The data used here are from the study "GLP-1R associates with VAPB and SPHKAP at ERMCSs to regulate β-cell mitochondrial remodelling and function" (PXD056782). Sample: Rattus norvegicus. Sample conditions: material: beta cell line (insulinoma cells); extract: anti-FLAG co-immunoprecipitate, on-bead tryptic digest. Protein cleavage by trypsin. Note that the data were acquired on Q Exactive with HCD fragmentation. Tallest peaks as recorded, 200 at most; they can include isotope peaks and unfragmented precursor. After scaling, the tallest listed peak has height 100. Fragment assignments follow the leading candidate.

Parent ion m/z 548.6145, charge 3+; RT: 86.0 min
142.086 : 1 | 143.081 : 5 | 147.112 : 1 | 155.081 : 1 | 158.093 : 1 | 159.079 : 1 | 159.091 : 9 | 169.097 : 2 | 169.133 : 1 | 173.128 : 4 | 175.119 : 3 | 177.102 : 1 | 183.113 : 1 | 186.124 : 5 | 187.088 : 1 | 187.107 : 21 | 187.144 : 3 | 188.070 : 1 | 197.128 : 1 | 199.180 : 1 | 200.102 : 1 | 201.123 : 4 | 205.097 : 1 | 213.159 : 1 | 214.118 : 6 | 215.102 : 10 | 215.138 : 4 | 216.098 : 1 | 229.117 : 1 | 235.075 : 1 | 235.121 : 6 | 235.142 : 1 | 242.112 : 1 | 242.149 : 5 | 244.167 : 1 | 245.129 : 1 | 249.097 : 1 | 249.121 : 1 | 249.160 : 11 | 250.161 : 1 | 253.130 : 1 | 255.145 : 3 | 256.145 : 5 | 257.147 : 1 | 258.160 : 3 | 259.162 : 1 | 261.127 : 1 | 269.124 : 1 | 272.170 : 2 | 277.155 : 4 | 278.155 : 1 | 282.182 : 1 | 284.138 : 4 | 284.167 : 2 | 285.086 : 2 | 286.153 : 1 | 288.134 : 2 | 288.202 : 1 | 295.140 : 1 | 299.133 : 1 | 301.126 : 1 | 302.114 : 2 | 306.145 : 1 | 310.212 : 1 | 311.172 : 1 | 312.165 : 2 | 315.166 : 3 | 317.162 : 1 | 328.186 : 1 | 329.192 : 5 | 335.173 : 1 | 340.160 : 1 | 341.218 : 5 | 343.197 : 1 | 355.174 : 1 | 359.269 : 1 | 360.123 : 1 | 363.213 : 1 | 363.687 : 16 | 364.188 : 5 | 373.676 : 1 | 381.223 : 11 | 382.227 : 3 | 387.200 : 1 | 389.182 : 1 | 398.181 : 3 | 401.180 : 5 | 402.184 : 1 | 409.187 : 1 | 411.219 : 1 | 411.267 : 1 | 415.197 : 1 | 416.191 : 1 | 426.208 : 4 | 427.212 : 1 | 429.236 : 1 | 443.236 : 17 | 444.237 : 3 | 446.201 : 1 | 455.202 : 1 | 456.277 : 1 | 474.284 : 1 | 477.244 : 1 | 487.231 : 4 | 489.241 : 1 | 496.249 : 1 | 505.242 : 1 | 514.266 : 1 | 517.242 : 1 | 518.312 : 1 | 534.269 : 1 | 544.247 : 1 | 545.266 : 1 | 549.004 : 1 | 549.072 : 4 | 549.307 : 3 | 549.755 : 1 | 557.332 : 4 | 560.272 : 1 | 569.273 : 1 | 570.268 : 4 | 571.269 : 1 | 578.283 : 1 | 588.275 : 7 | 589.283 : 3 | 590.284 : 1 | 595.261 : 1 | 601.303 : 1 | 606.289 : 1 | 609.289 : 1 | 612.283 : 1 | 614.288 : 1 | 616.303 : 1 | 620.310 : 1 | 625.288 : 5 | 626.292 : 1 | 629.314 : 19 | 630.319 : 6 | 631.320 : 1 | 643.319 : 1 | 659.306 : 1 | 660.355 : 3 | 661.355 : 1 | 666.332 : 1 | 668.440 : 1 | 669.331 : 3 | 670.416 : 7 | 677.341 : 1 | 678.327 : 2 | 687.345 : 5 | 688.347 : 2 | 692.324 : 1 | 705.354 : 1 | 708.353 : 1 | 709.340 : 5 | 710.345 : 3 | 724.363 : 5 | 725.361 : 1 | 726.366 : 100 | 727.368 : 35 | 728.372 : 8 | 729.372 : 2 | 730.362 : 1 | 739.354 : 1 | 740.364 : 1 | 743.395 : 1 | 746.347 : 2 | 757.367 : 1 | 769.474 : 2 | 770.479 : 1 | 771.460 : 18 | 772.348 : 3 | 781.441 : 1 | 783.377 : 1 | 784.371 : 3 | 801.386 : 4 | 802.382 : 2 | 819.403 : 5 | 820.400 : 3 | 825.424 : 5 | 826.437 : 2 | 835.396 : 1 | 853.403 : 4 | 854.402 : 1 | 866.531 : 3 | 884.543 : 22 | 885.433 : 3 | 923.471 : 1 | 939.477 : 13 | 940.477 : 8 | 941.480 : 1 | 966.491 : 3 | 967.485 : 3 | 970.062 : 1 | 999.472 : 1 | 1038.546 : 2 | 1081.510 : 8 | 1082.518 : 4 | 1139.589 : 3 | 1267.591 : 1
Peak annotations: 175.119 y1; 272.170 y2; 329.192 y3; 443.236 y4; 629.314 y5; 726.366 y6; 363.687 y6 2+; 939.477 y8; 1038.546 y9; 1139.589 y10; 143.081 b2; 200.102 b3; 505.242 b6; 606.289 b7; 705.354 b8; 819.403 b9; 158.093 y1-NH3; 255.145 y2-NH3; 312.165 y3-NH3; 426.208 y4-NH3; 612.283 y5-NH3; 709.340 y6-NH3; 355.174 y6-NH3 2+; 340.160 b5-H2O; 487.231 b6-H2O; 588.275 b7-H2O; 687.345 b8-H2O; 801.386 b9-H2O; 477.244 a6; 155.081 internal-GP; 169.133 internal-VP-CO; 173.128 internal-TV-CO; 177.102 internal-GF-CO; 183.113 internal-TV-H2O; 186.124 internal-VN-CO; 197.128 internal-VP; 201.123 internal-TV; 205.097 internal-GF; 214.118 internal-VN; 216.098 internal-GTG; 249.121 internal-FT; 256.145 internal-PW-CO; 269.124 internal-NGP; 284.138 internal-PW; 288.134 internal-TGF-H2O; 301.126 internal-WN; 306.145 internal-TGF; 311.172 internal-NVP; 315.166 internal-TVN; 398.181 internal-PWN; 455.202 internal-PWNG; 159.091 immonium W; 257.147 internal-PW-CO isotope; 364.188 y6 2+ isotope; 427.212 y4-NH3 isotope; 444.237 y4 isotope; 589.283 b7-H2O isotope; 590.284 b7-H2O 2nd isotope; 630.319 y5 isotope; 631.320 y5 2nd isotope; 688.347 b8-H2O isotope; 710.345 y6-NH3 isotope; 727.368 y6 isotope; 728.372 y6 2nd isotope; 729.372 y6 3rd isotope; 802.382 b9-H2O isotope; 820.400 b9 isotope; 940.477 y8 isotope; 941.480 y8 2nd isotope
ID: AAGTGFTVNVPWNGPR
Confidence in the match: 99%
Modified residues: none
Chemical formula: C74H110N22O21
Calculated mass: 1642.8216 Da
Intensity explained: 55%
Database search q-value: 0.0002
From protein: Protein deacetylase HDAC6 (Hdac6, A0A8I6GM68)
Location: 724-739
Order not shown by the fragments: T4-F6